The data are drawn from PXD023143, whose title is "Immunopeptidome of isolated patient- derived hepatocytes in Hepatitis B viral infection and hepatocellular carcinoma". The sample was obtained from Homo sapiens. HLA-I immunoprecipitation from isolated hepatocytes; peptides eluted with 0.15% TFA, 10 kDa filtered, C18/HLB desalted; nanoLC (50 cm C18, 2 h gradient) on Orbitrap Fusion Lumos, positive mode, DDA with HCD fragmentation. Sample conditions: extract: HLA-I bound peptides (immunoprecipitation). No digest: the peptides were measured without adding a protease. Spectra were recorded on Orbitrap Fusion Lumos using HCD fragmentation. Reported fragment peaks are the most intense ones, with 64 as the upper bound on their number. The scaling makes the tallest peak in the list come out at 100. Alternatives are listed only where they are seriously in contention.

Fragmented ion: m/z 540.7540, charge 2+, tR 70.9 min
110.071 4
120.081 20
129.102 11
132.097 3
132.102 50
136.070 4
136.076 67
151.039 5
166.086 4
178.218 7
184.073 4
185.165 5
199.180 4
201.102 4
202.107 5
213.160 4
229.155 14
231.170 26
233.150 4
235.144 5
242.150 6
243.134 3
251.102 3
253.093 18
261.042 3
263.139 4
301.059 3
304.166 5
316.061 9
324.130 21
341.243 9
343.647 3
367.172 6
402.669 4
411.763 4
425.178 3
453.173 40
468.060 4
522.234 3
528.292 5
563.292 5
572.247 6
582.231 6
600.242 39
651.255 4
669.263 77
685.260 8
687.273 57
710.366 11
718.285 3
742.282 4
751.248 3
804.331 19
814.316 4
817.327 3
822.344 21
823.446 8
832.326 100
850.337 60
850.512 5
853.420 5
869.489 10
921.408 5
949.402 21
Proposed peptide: DHAEFSYVL (confidence 99%)
Molecular formula: C50H69N11O16
Monoisotopic mass: 1079.4924 Da
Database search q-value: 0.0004
From protein: Focadhesin (FOCAD, Q5VW36)
Location: 77-85
Species: Homo sapiens
Observed mass: 1079.493 Da
Assignments:
832.326: b7-H2O
669.263: b6-H2O
136.076: immonium Y
850.337: b7
687.273: b6
132.102: y1
453.173: b4
600.242: b5
231.170: y2
822.344: a7
949.402: b8
324.130: b3
120.081: immonium F
253.093: b2
572.247: a5
582.231: b5-H2O
921.408: a8
235.144: int YV-CO
110.071: immonium H
263.139: int YV
213.160: y2-H2O
425.178: a4
251.102: int SY